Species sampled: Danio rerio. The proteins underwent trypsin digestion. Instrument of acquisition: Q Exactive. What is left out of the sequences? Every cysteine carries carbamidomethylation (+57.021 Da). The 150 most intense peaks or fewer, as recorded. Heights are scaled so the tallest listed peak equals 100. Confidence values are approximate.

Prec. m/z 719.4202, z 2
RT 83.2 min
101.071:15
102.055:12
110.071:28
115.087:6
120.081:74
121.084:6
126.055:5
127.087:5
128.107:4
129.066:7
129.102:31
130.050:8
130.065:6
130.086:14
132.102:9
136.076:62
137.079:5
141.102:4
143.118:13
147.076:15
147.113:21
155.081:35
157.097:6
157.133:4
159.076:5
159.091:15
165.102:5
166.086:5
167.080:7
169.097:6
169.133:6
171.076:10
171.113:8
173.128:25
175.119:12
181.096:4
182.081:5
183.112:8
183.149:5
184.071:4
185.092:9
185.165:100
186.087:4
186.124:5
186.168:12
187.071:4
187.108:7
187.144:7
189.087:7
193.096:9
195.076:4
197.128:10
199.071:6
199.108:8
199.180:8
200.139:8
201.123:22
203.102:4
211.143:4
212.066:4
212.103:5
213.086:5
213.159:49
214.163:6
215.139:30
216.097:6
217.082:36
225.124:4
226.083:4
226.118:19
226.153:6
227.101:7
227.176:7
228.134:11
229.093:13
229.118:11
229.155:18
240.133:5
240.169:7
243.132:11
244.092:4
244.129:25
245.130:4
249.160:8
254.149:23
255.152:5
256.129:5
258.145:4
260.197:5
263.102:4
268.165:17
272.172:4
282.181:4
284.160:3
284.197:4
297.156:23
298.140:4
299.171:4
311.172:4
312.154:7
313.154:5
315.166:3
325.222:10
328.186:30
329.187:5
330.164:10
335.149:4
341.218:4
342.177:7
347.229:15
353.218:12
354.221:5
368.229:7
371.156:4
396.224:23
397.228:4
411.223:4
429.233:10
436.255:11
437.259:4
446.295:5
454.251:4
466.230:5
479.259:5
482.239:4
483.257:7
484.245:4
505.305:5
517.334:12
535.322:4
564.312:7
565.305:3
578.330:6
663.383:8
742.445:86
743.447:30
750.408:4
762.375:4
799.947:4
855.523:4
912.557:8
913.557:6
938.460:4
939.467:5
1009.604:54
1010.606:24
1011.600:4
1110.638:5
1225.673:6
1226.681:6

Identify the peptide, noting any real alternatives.
VLDTPGIPQAVSIK (prob. 99%)

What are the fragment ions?
* 147.11 = y1
* 260.20 = y2
* 347.23 = y3
* 446.30 = y4
* 517.33 = y5
* 742.45 = y7
* 855.52 = y8
* 912.56 = y9
* 1009.60 = y10
* 505.31 = y10^2
* 1225.67 = y12
* 213.16 = b2
* 328.19 = b3
* 429.23 = b4
* 129.10 = y1-H2O
* 130.09 = y1-NH3
* 411.22 = b4-H2O
* 185.17 = a2
* 240.13 = internal AVS-H2O
* 256.13 = internal TPG
* 258.15 = internal AVS
* 268.17 = internal PGI
* 297.16 = internal PQA
* 299.17 = internal QAV
* 312.15 = internal LDT-H2O
* 330.16 = internal LDT
* 371.16 = internal DTPG
* 396.22 = internal GIPQ
* 483.26 = internal PQAVS
* 564.31 = internal PGIPQA
* 101.07 = Q immonium
* 186.17 = a2 13C
* 214.16 = b2 13C
* 329.19 = b3 13C
* 397.23 = internal GIPQ 13C
* 743.45 = y7 13C
* 913.56 = y9 13C
* 1010.61 = y10 13C
* 1011.60 = y10 13C2
* 1226.68 = y12 13C

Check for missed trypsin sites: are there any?
Missed cleavages: none.

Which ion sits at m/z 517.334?
Identity of m/z 517.334: y5 - the last 5 residues (AVSIK), charge 1+.